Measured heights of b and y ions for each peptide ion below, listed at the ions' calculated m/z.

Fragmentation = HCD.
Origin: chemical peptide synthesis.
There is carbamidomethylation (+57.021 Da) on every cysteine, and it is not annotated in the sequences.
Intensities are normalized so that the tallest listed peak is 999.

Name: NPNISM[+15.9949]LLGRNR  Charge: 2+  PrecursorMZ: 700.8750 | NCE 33
212.103/999 [b2];
175.119/787 [y1];
643.854/509 [y11^2];
326.146/431 [b3];
439.230/319 [b4];
289.162/250 [y2];
962.520/157 [y8];
728.453/156 [y6];
615.369/144 [y5];
526.262/143 [b5];
502.284/137 [y4];
595.327/115 [y10^2];
786.381/97 [b7];
1226.631/95 [b11]

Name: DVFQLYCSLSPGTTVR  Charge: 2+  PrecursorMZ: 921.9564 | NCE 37
630.357/999 [y6];
1240.599/752 [y11];
1077.536/743 [y10];
717.389/616 [y7];
917.505/486 [y9];
215.103/427 [b2];
175.119/380 [y1];
362.171/332 [b3];
490.230/258 [b4];
1353.683/255 [y12];
830.473/226 [y8];
603.314/153 [b5];
274.187/77 [y2];
375.235/71 [y3];
533.304/52 [y5];
476.283/38 [y4];
1481.742/30 [y13];
766.377/26 [b6]

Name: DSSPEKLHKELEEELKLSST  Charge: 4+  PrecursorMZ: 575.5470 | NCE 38
120.066/999 [y1];
203.066/347 [b2];
535.309/294 [y5];
207.098/180 [y2];
648.393/165 [y6];
826.394/155 [b14^2];
882.936/118 [b15^2];
576.288/113 [b10^2];
894.432/81 [b8];
757.373/71 [b7];
511.767/66 [b9^2];
697.352/64 [b12^2];
777.435/62 [y7];
906.478/62 [y8];
761.873/60 [b13^2];
632.830/48 [b11^2];
638.346/38 [y16^3];
670.697/32 [y17^3];
669.353/25 [b17^3];
407.214/25 [y4];
703.375/24 [y12^2];
892.494/24 [y15^2];
828.446/24 [y14^2];
290.098/23 [b3];
447.719/19 [b8^2];
294.130/19 [y3]

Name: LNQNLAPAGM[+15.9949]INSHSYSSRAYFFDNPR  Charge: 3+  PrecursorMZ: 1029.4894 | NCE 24
1029.495/999 [b19^2];
1217.056/155 [y21^2];
1252.574/53 [y22^2];
654.357/17 [b6];
386.215/13 [y3];
1309.116/13 [y23^2];
470.236/13 [b4];
583.320/13 [b5];
356.193/9 [b3];
1366.138/8 [y24^2];
1133.011/7 [y19^2];
1351.127/5 [b24^2];
228.134/5 [b2];
805.373/5 [y13^2];
974.440/4 [y16^2];
958.442/3 [y7];
175.119/3 [y1]

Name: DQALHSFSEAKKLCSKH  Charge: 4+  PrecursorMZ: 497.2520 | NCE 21
581.638/999 [y15^3];
610.977/305 [b16^3];
244.093/267 [b2];
156.077/230 [y1];
557.959/151 [y14^3];
520.265/150 [y13^3];
594.314/61 [y10^2];
315.130/52 [b3];
396.545/32 [y10^3];
711.364/29 [y12^2];
550.798/24 [y9^2];
485.925/24 [b13^3];
624.325/24 [y16^3];
443.706/18 [b8^2];
324.520/14 [y8^3]

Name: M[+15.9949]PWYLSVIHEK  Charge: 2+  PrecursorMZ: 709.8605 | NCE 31
988.546/999 [y8];
825.483/754 [y7];
413.214/622 [y3];
712.399/618 [y6];
1174.625/371 [y9];
431.175/368 [b3];
526.298/264 [y4];
636.343/256 [y10^2];
245.095/237 [b2];
276.155/185 [y2];
1271.678/152 [y10];
594.238/142 [b4];
625.367/139 [y5];
636.808/114 [b10^2];
707.322/89 [b5];
587.816/89 [y9^2];
147.113/66 [y1];
572.286/64 [b9^2];
1006.507/60 [b8];
893.423/18 [b7];
794.354/16 [b6];
1143.566/14 [b9]

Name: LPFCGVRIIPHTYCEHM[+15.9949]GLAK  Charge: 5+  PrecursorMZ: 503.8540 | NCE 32
720.017/999 [y18^3];
472.263/896 [b8^2];
147.113/758 [y1];
769.039/642 [y19^3];
613.271/589 [y10^2];
415.721/433 [b7^2];
535.291/374 [y5];
943.518/342 [b8];
218.150/341 [y2];
388.255/340 [y4];
666.673/283 [y17^3];
562.747/267 [y9^2];
211.144/262 [b2];
672.350/216 [y6];
961.423/190 [y8];
614.643/173 [y15^3];
1124.486/154 [y9];
681.800/144 [y11^2];
487.220/141 [y12^3];
801.390/126 [y20^3];
801.392/126 [y7];
830.434/115 [b7];
660.991/105 [b16^3];
528.805/97 [b9^2];
1225.534/78 [y10];
729.010/74 [b18^3];
336.679/70 [y6^2];
645.861/52 [b11^2];
331.234/47 [y3]

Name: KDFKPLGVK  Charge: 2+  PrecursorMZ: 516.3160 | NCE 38
513.340/999 [y5];
147.113/365 [y1];
903.530/230 [y8];
303.203/228 [y3];
788.503/151 [y7];
519.293/136 [b4];
641.434/136 [y6];
391.198/132 [b3];
244.129/129 [b2];
416.287/80 [y4];
246.181/70 [y2];
885.519/58 [b8];
729.429/45 [b6];
786.451/40 [b7];
452.269/27 [y8^2];
394.755/25 [y7^2];
321.221/23 [y6^2];
616.345/13 [b5];
393.729/7 [b7^2];
443.263/6 [b8^2];
308.676/5 [b5^2];
260.150/2 [b4^2]

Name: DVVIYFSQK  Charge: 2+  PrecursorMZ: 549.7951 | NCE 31
672.335/999 [y5];
215.103/910 [b2];
785.419/904 [y6];
884.488/767 [y7];
314.171/415 [b3];
362.203/303 [y3];
509.272/303 [y4];
275.171/75 [y2];
427.255/57 [b4];
147.113/39 [y1];
336.671/9 [y5^2];
393.213/7 [y6^2];
590.318/6 [b5]

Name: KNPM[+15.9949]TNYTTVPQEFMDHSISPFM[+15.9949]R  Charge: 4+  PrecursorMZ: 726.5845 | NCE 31
869.390/999 [y14^2];
579.929/288 [y14^3];
653.308/120 [y5];
1067.483/95 [b9];
853.424/92 [y7];
702.324/92 [b6];
566.276/88 [y4];
865.387/87 [b7];
433.197/82 [b7^2];
969.448/65 [y16^2];
1166.551/65 [b10];
756.834/58 [y12^2];
820.863/56 [y13^2];
918.924/51 [y15^2];
175.119/45 [y1];
966.435/41 [b8];
861.395/40 [b22^3];
766.392/38 [y6];
483.721/38 [b8^2];
487.233/30 [b4];
692.313/28 [y11^2];
1019.972/26 [y17^2];
588.281/25 [b5];
351.666/22 [b6^2];
1105.510/19 [y9];
327.157/17 [y5^2];
1512.661/17 [y12];
534.245/17 [b9^2];
495.745/17 [y8^2];
553.258/16 [y9^2];
243.145/16 [b2];
583.779/14 [b10^2];
244.120/10 [b4^2]

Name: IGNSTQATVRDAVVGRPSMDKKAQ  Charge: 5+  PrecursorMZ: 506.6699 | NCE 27
643.683/999 [y18^3];
686.369/898 [y19^3];
720.371/645 [y6];
749.062/621 [y21^3];
720.051/536 [y20^3];
620.004/467 [y17^3];
147.076/384 [y1];
586.321/306 [y16^3];
553.298/286 [y15^3];
171.113/278 [b2];
608.827/252 [y11^2];
559.293/124 [y10^2];
603.990/93 [b18^3];
218.114/85 [y2];
285.156/72 [b3];
658.361/68 [y12^2];
474.303/64 [y4];
693.880/50 [y13^2];
406.220/44 [y11^3];
501.265/43 [y14^3];
346.208/38 [y3];
372.188/38 [b4];
904.456/29 [y8];
237.655/21 [y4^2]

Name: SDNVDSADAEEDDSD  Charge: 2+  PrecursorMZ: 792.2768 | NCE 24
221.077/999 [y2];
416.178/667 [b4];
580.173/564 [y5];
709.216/558 [y6];
317.109/492 [b3];
1004.380/488 [b10];
804.301/446 [b8];
203.066/440 [b2];
780.253/422 [y7];
689.274/398 [b7];
875.338/397 [b9];
895.280/328 [y8];
531.205/300 [b5];
1133.423/250 [b11];
618.237/239 [b6];
1168.376/238 [y11];
1053.349/231 [y10];
1363.477/228 [b13];
451.131/196 [y4];
134.045/194 [y1];
336.104/186 [y3];
966.317/114 [y9];
1248.450/103 [b12]

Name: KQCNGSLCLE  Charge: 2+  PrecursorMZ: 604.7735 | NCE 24
148.060/999 [y1];
948.403/696 [b8];
261.145/655 [y2];
531.234/365 [b4];
531.247/365 [b9^2];
1061.487/348 [b9];
788.372/346 [b7];
421.175/268 [y3];
474.705/238 [b8^2];
675.288/115 [b6]